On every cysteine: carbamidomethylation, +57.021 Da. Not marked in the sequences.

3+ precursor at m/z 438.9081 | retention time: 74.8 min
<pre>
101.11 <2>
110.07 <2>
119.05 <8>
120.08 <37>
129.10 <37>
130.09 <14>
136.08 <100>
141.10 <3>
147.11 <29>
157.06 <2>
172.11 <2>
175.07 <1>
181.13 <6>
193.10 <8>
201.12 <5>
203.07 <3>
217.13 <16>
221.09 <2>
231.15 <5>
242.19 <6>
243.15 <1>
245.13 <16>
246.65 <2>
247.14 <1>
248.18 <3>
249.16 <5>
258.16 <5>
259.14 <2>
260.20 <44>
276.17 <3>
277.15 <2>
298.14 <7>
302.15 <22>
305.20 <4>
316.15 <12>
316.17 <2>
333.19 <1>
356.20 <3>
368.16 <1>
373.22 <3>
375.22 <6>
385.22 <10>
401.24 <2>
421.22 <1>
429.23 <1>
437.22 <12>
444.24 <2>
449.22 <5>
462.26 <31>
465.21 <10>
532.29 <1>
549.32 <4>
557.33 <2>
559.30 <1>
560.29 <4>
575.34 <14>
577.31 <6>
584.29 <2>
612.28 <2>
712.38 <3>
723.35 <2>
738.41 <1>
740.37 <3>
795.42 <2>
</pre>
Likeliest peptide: KFPFGYISDLK (0.99)
PTMs: none
Error: +0.4 ppm
Share of listed intensity explained: 87%
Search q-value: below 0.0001
Fragment annotation:
- a1, 101.11
- imm(F), 120.08
- y1-18, 129.10
- y1-17, 130.09
- imm(Y), 136.08
- y1, 147.11
- internal-SD-28, 175.07
- internal-GY-28, 193.10
- internal-IS, 201.12
- internal-SD, 203.07
- internal-FP-28, 217.13
- internal-GY, 221.09
- y2-18, 242.19
- internal-FP, 245.13
- a2, 248.18
- internal-YI-28, 249.16
- b2-18, 258.16
- b2-17, 259.14
- y2, 260.20
- b2, 276.17
- internal-YI, 277.15
- internal-ISD-18, 298.14
- internal-PFG, 302.15
- internal-ISD, 316.15
- b3-17, 356.20
- internal-FGY, 368.16
- b3, 373.22
- y3, 375.22
- internal-ISDL, 429.23
- y4-18, 444.24
- internal-FPFG, 449.22
- y4, 462.26
- internal-PFGY, 465.21
- a5, 549.32
- y5-18, 557.33
- b5-18, 559.30
- b5-17, 560.29
- y5, 575.34
- b5, 577.31
- a6, 712.38
- b6-17, 723.35
- y6, 738.41
- b6, 740.37
- y7, 795.42

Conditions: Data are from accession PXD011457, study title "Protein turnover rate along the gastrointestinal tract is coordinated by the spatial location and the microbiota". Sample species: Mus musculus. Sample details: fraction: SAX fraction pH 3. Peptides were produced with trypsin as the protease. Fragmented by HCD.